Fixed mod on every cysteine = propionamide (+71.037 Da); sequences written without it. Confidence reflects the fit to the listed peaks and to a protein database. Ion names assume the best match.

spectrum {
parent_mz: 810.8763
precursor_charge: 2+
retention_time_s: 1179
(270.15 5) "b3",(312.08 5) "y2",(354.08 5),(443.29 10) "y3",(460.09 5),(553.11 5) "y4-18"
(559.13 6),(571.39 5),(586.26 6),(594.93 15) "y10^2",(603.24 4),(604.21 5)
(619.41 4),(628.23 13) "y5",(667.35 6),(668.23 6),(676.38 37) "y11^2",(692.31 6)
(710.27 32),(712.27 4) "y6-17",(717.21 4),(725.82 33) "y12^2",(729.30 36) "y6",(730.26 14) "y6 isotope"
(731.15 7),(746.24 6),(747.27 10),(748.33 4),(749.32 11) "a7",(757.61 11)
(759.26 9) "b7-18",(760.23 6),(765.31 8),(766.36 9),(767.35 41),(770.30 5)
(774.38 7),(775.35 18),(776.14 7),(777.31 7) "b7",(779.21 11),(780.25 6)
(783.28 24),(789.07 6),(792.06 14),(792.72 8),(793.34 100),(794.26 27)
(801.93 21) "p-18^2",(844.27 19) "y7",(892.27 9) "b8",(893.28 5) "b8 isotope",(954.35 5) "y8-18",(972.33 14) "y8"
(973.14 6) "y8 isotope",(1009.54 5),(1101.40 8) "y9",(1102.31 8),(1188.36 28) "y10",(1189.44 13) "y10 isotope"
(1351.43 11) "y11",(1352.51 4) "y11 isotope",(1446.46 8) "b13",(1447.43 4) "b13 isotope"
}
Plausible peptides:
1) VAVYSEQDTGQMHR - 99%
Elemental formula: C67H105N21O24S; Calculated mass: 1619.7362 Da; Precursor error: +1.1 ppm; Backbone bonds with an ion: 11 of 13; Neutral mass: 1619.738 Da; Termini: one end was not made by the enzyme

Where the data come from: Sampled organism(s): Mus musculus. The sample: strain: male embryonic stem cells, Xist-TetOP; material: differentiating embryonic stem cells; treatment: doxycycline (Xist induction); dose: 1.5 µg/ml; time: day 3 of differentiation; medium: LIF withdrawal differentiation medium (DMEM, 10% FBS); extract: Xist ChIRP pull-down, SDS-PAGE separated. Digestion was done with trypsin. What were the spectra measured on? LTQ Orbitrap Velos. Low-resolution MS/MS; allow 0.5 m/z on fragment masses.